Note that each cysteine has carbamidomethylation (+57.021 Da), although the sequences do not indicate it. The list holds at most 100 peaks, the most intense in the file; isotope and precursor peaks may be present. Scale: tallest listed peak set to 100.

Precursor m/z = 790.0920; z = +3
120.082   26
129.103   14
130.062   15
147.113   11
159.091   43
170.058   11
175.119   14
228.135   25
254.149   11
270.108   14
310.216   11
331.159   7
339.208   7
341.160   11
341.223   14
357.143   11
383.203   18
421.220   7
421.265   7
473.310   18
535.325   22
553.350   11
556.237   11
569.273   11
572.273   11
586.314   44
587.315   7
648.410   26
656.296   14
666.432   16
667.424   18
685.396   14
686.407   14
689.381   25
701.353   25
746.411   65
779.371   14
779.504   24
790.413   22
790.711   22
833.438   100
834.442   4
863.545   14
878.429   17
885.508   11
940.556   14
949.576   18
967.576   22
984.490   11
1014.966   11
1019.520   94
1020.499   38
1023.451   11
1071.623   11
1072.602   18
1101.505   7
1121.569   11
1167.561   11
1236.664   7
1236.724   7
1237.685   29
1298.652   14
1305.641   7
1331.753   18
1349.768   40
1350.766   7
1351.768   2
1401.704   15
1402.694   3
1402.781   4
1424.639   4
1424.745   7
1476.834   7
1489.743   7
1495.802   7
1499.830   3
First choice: GPVLSLVITSPGDIWSGSEGGVIK
How sure: strong
Modifications: none
Formula: C107H174N26O34
Mass error: -6.1 ppm
Share of listed intensity explained: 48%
Species: Actinidia chinensis
Residues the ladder does not order: G1-V3, L4-V7, T9-S10, P11-D13, S18-E19, G20-I23
Fragment assignments: 129.103 is y1-H2O, 147.113 is y1, 159.091 is immonium W, 254.149 is b3, 270.108 is internal PGD, 357.143 is internal SPGD, 473.310 is y5, 569.273 is internal PGDIW, 648.410 is b7-H2O, 666.432 is b7, 689.381 is y7, 701.353 is y14++, 746.411 is y8, 779.504 is b8, 833.438 is y9, 834.442 is y9 isotope, 949.576 is b10-H2O, 967.576 is b10, 1019.520 is y10, 1236.664 is b13, 1331.753 is b14-H2O, 1349.768 is b14, 1350.766 is b14 isotope, 1351.768 is b14 2nd isotope, 1401.704 is y14

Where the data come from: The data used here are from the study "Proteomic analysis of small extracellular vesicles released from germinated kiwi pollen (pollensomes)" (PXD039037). Source organism: Actinidia chinensis. EVs pelleted by ultracentrifugation (100000 g) from germination medium, lysed in RIPA, S-trap trypsin digestion, RP-HPLC (C18 microflow) on TripleTOF 6600+, data-dependent acquisition (Top 30). Sample conditions: material: extracellular vesicles from pollen; treatment: germinated pollen; medium: germination medium (10% sucrose, boric acid, calcium nitrate). Protease for the digest: trypsin. The data come from TripleTOF 6600.